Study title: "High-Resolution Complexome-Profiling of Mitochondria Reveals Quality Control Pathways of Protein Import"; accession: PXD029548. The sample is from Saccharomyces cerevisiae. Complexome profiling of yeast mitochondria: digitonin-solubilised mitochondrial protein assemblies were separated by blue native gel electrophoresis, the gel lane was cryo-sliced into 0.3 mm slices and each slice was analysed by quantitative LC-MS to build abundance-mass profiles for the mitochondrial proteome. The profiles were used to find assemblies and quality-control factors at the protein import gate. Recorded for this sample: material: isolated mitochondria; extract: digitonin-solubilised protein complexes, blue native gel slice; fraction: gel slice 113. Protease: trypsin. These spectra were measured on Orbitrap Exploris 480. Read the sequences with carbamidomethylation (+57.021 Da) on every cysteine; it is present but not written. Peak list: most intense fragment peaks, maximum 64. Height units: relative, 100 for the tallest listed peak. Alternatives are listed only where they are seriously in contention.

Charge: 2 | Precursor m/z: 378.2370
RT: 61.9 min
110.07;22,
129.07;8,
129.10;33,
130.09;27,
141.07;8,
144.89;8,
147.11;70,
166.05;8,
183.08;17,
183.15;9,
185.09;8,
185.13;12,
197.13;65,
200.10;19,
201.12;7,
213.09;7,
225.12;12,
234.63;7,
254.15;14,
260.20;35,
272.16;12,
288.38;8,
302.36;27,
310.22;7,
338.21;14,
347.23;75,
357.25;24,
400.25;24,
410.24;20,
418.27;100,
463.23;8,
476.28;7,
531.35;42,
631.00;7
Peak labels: y4 at 418.27 | y1 at 147.11 | a2 at 197.13 | y5 at 531.35 | y2 at 260.20 | y1-H2O at 129.10 | y1-NH3 at 130.09 | y4-H2O at 400.25 | b3 at 338.21 | int(LTG-H2O) at 254.15 | int(LTG) at 272.16 | b2 at 225.12 | a3 at 310.22 | y4-NH3++ at 201.12
Best candidate: [-17.0265]-QLLTGLK (95%)
Mods: cyclisation to pyroglutamate on the N-terminus; Chemical formula: C35H62N8O10; Error: +0.7 ppm; Explained intensity: 60%; Backbone bonds with an ion: 4 of 6; Measured neutral mass: 754.459 Da